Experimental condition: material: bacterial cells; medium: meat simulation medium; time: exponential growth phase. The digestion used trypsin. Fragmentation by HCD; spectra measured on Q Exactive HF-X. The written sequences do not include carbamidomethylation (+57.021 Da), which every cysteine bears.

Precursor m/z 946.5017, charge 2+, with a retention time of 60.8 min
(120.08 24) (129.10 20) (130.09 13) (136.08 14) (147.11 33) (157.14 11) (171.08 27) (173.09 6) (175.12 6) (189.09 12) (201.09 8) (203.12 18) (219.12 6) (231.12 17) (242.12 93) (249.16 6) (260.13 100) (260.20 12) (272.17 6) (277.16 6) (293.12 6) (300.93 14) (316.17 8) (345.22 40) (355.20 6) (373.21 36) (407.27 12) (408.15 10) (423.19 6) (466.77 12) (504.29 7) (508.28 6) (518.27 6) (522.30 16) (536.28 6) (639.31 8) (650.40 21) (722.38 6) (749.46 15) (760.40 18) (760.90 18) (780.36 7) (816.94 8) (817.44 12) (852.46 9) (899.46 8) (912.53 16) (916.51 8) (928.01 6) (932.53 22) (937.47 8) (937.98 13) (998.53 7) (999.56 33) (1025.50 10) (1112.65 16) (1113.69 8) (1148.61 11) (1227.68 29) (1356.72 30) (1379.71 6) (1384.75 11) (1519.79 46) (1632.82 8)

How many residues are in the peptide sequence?
A total of 16 residues.

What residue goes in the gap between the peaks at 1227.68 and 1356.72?
Observed 129.04, residue mass 129.04, matched to glutamate (E).

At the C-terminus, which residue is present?
K, that is, lysine.

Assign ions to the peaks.
Imm-F	120.08
y1-H2O	129.10
y1-NH3	130.09
Imm-Y	136.08
y1	147.11
b2-H2O	171.08
b2	189.09
b3-H2O	242.12
int. IY-CO	249.16
b3	260.13
y2	260.20
int. SAI	272.17
int. IY	277.16
int. YE	293.12
a4	345.22
b4-H2O	355.20
b4	373.21
y3	407.27
int. YED	408.15
y4-H2O	504.29
a5	508.28
b5-H2O	518.27
y4	522.30
b5	536.28
y5	650.40
y6	749.46
y12²⁺	760.40
y12²⁺ 13C	760.90
b7	780.36
y13²⁺	816.94
y13²⁺ 13C	817.44
y14²⁺	852.46
y7	912.53
prec-NH3²⁺	937.98
y8	999.56
y9	1112.65
y10	1227.68
y11	1356.72
y12	1519.79

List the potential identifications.
1) TSAIYEDLSYVKDFIK (99%)